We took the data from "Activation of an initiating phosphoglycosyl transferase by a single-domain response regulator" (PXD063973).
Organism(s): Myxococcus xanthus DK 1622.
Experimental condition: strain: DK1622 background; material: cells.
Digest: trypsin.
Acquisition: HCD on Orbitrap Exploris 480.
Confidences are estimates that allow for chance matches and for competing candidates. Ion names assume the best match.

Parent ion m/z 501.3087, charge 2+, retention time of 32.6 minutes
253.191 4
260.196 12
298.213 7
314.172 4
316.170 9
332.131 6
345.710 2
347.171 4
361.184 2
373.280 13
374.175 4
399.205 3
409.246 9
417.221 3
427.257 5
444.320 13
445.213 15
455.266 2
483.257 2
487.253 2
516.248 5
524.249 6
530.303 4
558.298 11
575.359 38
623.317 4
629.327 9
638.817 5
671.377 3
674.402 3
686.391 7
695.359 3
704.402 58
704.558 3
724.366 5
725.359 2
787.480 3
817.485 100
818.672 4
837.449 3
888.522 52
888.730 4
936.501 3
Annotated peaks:
- y2, 260.20
- y3, 373.28
- y4, 444.32
- y5, 575.36
- y6, 704.40
- y7, 817.49
- y7++, 409.25
- y8, 888.52
- b3, 298.21
- b4, 427.26
- b5, 558.30
- b6, 629.33
- y6-H2O, 686.39
- a5, 530.30
- int. ALE, 314.17
- int. MAL, 316.17
- int. LEM, 374.18
- int. ALEM, 445.21
ID: LALEMALLK, probability 99%
Share of listed intensity explained: 81% | Bonds covered: 7 of 8 | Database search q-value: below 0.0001 | Source protein: DNA polymerase III subunit gamma/tau (dnaX, Q1DAZ7) | Protein positions: 347-355 | Observed mass: 1000.603 Da